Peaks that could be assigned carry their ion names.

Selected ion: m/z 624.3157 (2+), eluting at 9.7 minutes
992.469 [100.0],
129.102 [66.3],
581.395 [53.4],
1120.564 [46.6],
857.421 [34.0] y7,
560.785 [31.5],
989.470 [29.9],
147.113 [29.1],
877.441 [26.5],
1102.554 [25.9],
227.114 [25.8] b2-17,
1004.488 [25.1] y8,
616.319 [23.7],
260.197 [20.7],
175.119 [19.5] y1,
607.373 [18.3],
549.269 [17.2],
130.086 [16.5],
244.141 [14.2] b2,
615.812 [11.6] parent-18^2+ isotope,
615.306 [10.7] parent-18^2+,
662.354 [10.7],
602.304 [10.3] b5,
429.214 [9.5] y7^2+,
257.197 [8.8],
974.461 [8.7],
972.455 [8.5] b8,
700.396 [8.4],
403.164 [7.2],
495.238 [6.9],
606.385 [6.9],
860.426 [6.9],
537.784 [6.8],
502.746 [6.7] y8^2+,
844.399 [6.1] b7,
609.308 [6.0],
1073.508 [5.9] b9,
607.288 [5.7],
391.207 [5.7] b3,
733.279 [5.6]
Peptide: SRFPNQNQTR
Confidence: very strong, 99%
Modified residues: none
Chemical formula: C51H82N20O17
Monoisotopic mass: 1246.6167 Da
Precursor error: +0.1 ppm
Intensity explained: 25%
Bonds covered: 6 of 9
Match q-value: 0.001
From protein: Cytochrome c oxidase subunit 6B1 (COX6B1, P14854)
Residues: 19-28
Protein's organism: Homo sapiens
Precursor neutral mass: 1246.617 Da
Specificity: one end was not made by the enzyme

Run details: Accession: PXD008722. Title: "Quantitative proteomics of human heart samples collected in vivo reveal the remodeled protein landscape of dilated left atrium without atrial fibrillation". Sample from Homo sapiens. Deep label-free proteomics of cardiac biopsies taken during mitral valve surgery from patients with mitral valve regurgitation and dilated left atrium but no atrial fibrillation, comparing right atrium, left atrium and left ventricle. These runs cover only right atrial biopsies from three individuals, each pre-fractionated into 12 high-pH fractions. Enzyme used for proteolysis: trypsin. MS/MS on Q Exactive, fragmentation by HCD.